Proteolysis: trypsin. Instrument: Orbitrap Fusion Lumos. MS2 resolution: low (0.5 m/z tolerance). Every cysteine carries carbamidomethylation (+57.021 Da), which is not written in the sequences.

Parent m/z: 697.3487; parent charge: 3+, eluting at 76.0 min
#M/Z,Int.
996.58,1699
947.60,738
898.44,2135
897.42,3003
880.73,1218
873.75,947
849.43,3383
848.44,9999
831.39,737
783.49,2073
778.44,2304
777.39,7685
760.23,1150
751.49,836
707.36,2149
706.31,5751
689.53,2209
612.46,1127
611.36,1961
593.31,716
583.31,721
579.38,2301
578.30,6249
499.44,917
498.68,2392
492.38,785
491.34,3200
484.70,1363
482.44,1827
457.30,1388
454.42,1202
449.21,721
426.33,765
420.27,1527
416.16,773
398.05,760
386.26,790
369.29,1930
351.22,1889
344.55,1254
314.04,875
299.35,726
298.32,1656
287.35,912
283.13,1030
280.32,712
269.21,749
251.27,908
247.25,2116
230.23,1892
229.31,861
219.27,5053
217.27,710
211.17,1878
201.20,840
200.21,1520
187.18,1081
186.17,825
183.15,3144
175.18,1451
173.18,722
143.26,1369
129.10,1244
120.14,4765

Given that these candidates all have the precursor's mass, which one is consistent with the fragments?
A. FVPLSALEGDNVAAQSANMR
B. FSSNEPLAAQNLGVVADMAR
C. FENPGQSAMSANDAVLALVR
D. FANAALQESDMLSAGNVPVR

Answer: A
Per candidate, the matched b and y ions number 12 for A, 2 for B, 4 for C and 5 for D.

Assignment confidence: 99%
Peak assignments: 848.44: y8 | 777.39: y7 | 578.30: y5 | 706.31: y6 | 219.27: a2 | 120.14: Imm-F | 849.43: y8 13C | 491.34: y4 | 778.44: y7 13C | 579.38: y5 13C | 707.36: y6 13C | 247.25: b2 | 420.27: y3 | 175.18: y1 | 457.30: b4 | 492.38: y4 13C | 947.60: y9 | 831.39: y8-NH3